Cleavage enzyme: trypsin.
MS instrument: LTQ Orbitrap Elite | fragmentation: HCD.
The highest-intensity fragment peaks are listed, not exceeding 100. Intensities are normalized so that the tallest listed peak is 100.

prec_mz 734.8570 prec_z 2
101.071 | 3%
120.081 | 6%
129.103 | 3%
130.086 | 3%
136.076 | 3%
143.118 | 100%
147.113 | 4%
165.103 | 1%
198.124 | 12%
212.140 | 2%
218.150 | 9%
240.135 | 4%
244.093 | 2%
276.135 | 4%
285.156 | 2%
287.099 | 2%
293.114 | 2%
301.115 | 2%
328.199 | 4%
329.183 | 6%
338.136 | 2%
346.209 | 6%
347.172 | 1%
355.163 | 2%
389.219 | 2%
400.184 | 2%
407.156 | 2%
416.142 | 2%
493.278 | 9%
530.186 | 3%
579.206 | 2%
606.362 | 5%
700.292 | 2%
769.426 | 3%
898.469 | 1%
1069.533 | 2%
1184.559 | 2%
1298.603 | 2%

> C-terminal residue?
Lysine, i.e. K.

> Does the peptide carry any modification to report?
Yes. Modification entry: carbamidomethylation on the N-terminus.

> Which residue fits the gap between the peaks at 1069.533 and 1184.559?
Delta = 115.026; match: aspartate (D) (residue mass 115.027).

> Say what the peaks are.
- 147.113: y1 +K
- 218.150: y2 +A
- 346.209: y3 +Q
- 493.278: y4 +F
- 606.362: y5 +L
- 769.426: y6 +Y
- 898.469: y7 +E
- 1069.533: y9 +GN
- 1184.559: y10 +D
- 1298.603: y11 +N
- 285.156: b2 +[+57.0215]-LN
- 400.184: b3 +D
- 700.292: b6 +GNE
- 129.103: y1-H2O
- 130.086: y1-NH3
- 328.199: y3-H2O
- 329.183: y3-NH3
- 143.118: a1
- 244.093: int. NE
- 276.135: int. FQ
- 287.099: int. NDG
- 293.114: int. EY
- 301.115: int. GNE
- 347.172: int. FQA
- 389.219: int. LFQ
- 407.156: int. NEY
- 416.142: int. DGNE
- 101.071: immonium Q
- 120.081: immonium F
- 136.076: immonium Y

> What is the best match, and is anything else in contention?
[+57.0215]-LNDGNEYLFQAK
Confidence: 0.90

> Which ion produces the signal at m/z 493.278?
The ion y4 gives the peak at m/z 493.278; it corresponds to the last 4 residues (FQAK), charge 1+.

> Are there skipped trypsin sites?
No missed sites.